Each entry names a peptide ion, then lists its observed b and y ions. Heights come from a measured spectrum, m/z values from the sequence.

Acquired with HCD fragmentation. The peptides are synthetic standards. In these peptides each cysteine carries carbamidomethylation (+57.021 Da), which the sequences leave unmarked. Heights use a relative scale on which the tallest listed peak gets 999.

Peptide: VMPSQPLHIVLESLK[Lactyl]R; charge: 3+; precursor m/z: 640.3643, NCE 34
175.119(999) [y_1]
231.116(193) [b_2]
515.319(197) [y_8^2]
575.351(354) [y_4]
583.848(440) [y_9^2]
688.917(396) [y_11^2]
704.394(188) [y_5]
817.478(556) [y_6]
844.988(526) [y_14^2]
916.546(993) [y_7]
1029.630(392) [y_8]
1166.689(402) [y_9]
1376.826(432) [y_11]

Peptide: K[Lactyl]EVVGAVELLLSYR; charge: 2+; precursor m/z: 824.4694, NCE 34
175.119(420) [y_1]
338.182(999) [y_2]
538.298(360) [y_4]
651.382(172) [y_5]
737.414(170) [b_13^2]
755.430(79) [b_7]
764.466(350) [y_6]
893.509(728) [y_7]
992.578(604) [y_8]

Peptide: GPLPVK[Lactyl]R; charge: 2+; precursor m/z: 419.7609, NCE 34
155.081(590) [b_2]
175.119(232) [y_1]
268.166(30) [b_3]
286.182(150) [y_4^2]
375.235(57) [y_2]
474.303(99) [y_3]
571.356(999) [y_4]
684.440(168) [y_5]

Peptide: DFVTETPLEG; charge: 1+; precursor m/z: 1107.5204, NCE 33
205.082(70) [y_2]
263.103(629) [b_2]
318.166(150) [y_3]
362.171(240) [b_3]
415.219(999) [y_4]
463.219(210) [b_4]
516.266(330) [y_5]
592.261(60) [b_5]
693.309(130) [b_6]